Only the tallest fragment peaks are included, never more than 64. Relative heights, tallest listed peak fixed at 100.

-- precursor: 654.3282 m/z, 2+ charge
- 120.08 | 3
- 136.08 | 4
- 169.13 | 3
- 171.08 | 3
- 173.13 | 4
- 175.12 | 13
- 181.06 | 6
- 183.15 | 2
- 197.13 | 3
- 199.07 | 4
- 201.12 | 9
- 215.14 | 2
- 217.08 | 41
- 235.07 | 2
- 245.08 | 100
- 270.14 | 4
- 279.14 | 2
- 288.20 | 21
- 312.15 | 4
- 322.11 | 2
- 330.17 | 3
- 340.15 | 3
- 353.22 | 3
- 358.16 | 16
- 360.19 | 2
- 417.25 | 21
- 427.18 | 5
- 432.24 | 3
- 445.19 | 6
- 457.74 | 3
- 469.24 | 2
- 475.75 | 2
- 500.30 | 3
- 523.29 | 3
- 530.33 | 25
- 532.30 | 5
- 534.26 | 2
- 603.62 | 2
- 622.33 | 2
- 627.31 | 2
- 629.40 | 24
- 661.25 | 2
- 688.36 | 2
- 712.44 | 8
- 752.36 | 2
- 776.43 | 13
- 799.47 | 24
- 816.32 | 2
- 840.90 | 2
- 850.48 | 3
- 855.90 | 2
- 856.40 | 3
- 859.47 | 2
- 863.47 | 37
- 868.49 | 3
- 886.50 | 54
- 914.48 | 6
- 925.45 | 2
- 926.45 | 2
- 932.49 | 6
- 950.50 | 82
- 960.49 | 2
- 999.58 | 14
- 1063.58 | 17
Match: DELSSM[Oxidation]VLELR
Estimated confidence: almost certain, 99%
Next best: nothing close
Elemental formula: C54H94N14O21S
Calculated mass: 1306.6439 Da
Mass error: -1.5 ppm
Share of listed intensity explained: 87%
Species: Homo sapiens
Neutral mass: 1306.642 Da
Residues whose order the peaks leave open: D1-E2
Interpreted peaks: y1 at 175.12 | y2 at 288.20 | y3 at 417.25 | y4 at 530.33 | y5 at 629.40 | y6 at 776.43 | y7 at 863.47 | y7 2+ at 432.24 | y8 at 950.50 | y8 2+ at 475.75 | y9 at 1063.58 | y9 2+ at 532.30 | b2 at 245.08 | b3 at 358.16 | b4 at 445.19 | y6-CH4SO at 712.44 | y7-CH4SO at 799.47 | y8-CH4SO at 886.50 | y8-H2O at 932.49 | y9-CH4SO at 999.58 | y9-CH4SO 2+ at 500.30 | y9-H2O 2+ at 523.29 | b3-H2O at 340.15 | b4-H2O at 427.18 | b6-H2O at 661.25 | a2 at 217.08 | a3 at 330.17 | precursor-CH4SO 2+ at 622.33 | internal-LS-CO at 173.13 | internal-LS at 201.12 | internal-SM[Oxidation] at 235.07 | internal-SSM[Oxidation] at 322.11 | internal-M[Oxidation]VL at 360.19

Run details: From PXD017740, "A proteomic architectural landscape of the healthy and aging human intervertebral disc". The specimen is from Homo sapiens. Sample details: material: intervertebral disc; extract: 4M guanidine hydrochloride extract, tryptic peptides; fraction: high pH reversed-phase fraction 2. Cleavage enzyme: trypsin. Spectra were recorded on Orbitrap Fusion Lumos using HCD fragmentation.